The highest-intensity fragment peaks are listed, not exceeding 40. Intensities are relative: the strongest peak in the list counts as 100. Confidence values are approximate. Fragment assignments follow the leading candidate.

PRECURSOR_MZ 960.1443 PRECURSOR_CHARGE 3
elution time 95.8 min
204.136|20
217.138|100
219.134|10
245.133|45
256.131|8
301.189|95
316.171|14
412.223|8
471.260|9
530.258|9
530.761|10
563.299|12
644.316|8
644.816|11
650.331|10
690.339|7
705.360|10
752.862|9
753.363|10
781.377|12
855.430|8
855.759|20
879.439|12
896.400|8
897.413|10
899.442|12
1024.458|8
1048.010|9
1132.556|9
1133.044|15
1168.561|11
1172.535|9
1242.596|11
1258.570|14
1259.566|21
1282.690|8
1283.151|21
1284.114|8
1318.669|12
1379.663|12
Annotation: 217.138 a2; 301.189 y3; 245.133 b2; 204.136 y2; 316.171 b3; 899.442 y9; 705.360 y7; 471.260 internal PTSK(cam); 412.223 y4-H2O
Sequences that fit: {"MIAPTSK(cam)FYQYIHDQVGHGAFEPGK": "20%", "MIAPTSKFYQYIH(cam)DQVGHGAFEPGK": "10%"}
Precursor neutral mass: 2877.411 Da

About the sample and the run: The origin of the sample is Bombyx mori. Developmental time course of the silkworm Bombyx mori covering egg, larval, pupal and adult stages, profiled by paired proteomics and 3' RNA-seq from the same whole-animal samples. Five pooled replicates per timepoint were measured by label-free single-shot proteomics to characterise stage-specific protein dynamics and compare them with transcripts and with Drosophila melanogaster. Sample details: material: whole animal; time: egg, freshly laid (white); stage: egg. Proteolysis: trypsin. How were the spectra acquired? On Orbitrap Exploris 480, using HCD.